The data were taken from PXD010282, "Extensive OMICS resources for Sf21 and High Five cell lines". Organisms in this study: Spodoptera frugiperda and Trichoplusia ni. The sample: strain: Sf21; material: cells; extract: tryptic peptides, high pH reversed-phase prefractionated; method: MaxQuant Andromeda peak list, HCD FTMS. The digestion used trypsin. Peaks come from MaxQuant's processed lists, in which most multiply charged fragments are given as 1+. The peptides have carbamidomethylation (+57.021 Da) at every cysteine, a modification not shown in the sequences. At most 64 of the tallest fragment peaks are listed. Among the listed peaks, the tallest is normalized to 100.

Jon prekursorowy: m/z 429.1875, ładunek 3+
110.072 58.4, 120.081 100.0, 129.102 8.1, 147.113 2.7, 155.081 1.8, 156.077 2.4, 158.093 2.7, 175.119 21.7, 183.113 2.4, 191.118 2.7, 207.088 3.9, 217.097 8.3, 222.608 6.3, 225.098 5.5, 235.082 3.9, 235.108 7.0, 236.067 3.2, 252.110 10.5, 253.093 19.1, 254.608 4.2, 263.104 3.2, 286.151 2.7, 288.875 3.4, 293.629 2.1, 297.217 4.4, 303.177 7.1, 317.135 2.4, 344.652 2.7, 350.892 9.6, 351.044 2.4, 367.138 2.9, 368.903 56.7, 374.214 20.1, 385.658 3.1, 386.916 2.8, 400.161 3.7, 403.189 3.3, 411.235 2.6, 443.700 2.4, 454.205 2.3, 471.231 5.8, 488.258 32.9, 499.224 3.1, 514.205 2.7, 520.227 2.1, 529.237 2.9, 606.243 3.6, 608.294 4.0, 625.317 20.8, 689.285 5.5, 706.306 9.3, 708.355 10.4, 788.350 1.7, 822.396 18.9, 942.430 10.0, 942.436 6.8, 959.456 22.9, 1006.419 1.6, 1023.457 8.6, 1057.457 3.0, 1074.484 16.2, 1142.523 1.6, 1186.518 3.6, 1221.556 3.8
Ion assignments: 175.119 y1, 303.177 y2, 374.214 y3, 488.258 y4, 625.317 y5, 443.700 y7^2+, 1023.457 y8, 263.104 b2, 400.161 b3, 514.205 b4, 158.093 y1-17, 286.151 y2-17, 471.231 y4-17, 608.294 y5-17, 708.355 y6-64, 822.396 y7-64, 959.456 y8-64, 1006.419 y8-17, 1074.484 y9-64, 235.108 a2, 225.098 internal-DH-28, 252.110 internal-HN, 253.093 internal-DH, 367.138 internal-DHN, 110.072 H immonium, 120.081 F immonium
Sequence: FDHNM(+15.99)HNAQR
Reliability: confident
Could also be: none close
Modifications: oxidation on M5 | Chemical formula: C52H76N20O17S | Precursor mass error: -0.9 ppm | Cleavages seen: 8 of 9 | Precursor neutral mass: 1284.541 Da | Stretches of unproven order: F1-D2